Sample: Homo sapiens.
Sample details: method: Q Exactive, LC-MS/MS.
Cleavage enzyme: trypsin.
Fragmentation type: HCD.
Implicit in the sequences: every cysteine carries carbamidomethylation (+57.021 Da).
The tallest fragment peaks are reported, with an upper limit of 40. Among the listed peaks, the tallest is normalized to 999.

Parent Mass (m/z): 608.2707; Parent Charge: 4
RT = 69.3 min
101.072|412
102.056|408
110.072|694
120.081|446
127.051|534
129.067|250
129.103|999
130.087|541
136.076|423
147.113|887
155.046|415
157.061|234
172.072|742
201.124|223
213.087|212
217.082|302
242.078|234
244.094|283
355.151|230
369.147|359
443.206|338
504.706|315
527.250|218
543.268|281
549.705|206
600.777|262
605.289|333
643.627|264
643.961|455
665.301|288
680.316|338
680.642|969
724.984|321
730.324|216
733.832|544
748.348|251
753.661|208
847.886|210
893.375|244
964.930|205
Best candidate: GNSDQDSFLHEN[Deamidated]SLHQEESQK
Probability correct: 0.99
Mods: deamidation on N12 | Chemical formula: C99H148N30O42 | Monoisotopic mass: 2429.0367 Da | Precursor mass error: +7.0 ppm | Intensity explained: 68% | Taxon: Homo sapiens | Observed mass: 2429.054 Da | Order not fixed by the main ion series: G1-N2, S3-Q5, S7-F8, S13-L14, Q16-Q20
Peaks accounted for: 101.072 = Imm-Q; 102.056 = Imm-E; 110.072 = Imm-H; 120.081 = Imm-F; 129.103 = y1-18; 130.087 = y1-17; 147.113 = y1; 155.046 = b2-17; 172.072 = b2; 201.124 = SL internal; 217.082 = ES internal; 242.078 = b3-17; 244.094 = DQ internal; 443.206 = y7^2; 527.250 = y13^3; 543.268 = y9^2; 600.777 = y10^2; 605.289 = y15^3; 643.627 = y16^3; 643.961 = y16^3 M+1; 665.301 = y11^2; 730.324 = y6-18; 733.832 = y12^2; 748.348 = y6; 753.661 = y19^3; 964.930 = y16^2